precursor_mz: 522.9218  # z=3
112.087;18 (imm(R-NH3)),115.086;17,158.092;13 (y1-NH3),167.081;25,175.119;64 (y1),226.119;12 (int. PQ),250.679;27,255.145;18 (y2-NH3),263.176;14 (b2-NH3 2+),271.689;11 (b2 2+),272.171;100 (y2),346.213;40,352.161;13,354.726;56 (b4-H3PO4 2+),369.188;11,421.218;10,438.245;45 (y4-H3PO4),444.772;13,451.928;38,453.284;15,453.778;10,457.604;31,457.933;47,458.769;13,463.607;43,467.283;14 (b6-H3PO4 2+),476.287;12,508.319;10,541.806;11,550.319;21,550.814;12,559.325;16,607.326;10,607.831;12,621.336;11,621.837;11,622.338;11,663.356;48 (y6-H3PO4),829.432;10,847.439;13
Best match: (+229.16)-RRPS(+79.97)PQPS(+79.97)PR (99%)
Calculated monoisotopic mass: 1565.7432 Da
Mass error: +0.2 ppm
Explained intensity: 44%
Cleavages seen: 3 of 9
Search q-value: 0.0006
Source protein: Serine/arginine repetitive matrix protein 2 (SRRM2, Q9UQ35)
Protein positions: 2699-2708
Species: Homo sapiens
Residues the ladder does not order: R1-R2, P3-S8

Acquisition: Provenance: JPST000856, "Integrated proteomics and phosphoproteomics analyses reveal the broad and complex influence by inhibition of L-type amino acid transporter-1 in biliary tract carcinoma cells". Source organism: Homo sapiens. The sample: strain: KKU-213; material: biliary tract cancer cells; extract: IMAC phosphopeptide enrichment. Proteins were proteolysed with trypsin. Data were collected on Q Exactive.